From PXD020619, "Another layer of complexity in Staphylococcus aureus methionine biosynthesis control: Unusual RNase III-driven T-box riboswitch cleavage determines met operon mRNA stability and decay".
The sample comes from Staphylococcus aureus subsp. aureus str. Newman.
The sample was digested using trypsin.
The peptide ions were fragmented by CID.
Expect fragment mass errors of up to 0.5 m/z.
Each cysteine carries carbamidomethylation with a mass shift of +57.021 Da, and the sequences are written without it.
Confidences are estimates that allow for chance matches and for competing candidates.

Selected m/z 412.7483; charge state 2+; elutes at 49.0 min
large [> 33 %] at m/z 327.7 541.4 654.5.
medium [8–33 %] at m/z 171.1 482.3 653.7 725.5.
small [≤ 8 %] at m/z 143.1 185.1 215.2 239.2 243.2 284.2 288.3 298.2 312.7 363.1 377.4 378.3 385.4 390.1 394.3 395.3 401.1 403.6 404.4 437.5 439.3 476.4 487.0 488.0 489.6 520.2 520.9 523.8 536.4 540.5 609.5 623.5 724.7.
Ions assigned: 185.1 y1 | 298.2 y2 | 541.4 y4 | 654.5 y5 | 327.7 y5(2+) | 725.5 y6 | 171.1 b2 | 284.2 b3 | 394.3 y3-H2O | 143.1 a2
Matches:
1. VAIENLR[Label:13C(6)15N(4)]: firm, 98%
Molecular formula: C29[13C]6H63N7[15N]4O11
Theoretical neutral mass: 823.4791 Da
Precursor error: +3.5 ppm
Share of listed intensity explained: 74%
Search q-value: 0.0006
Neutral mass: 823.482 Da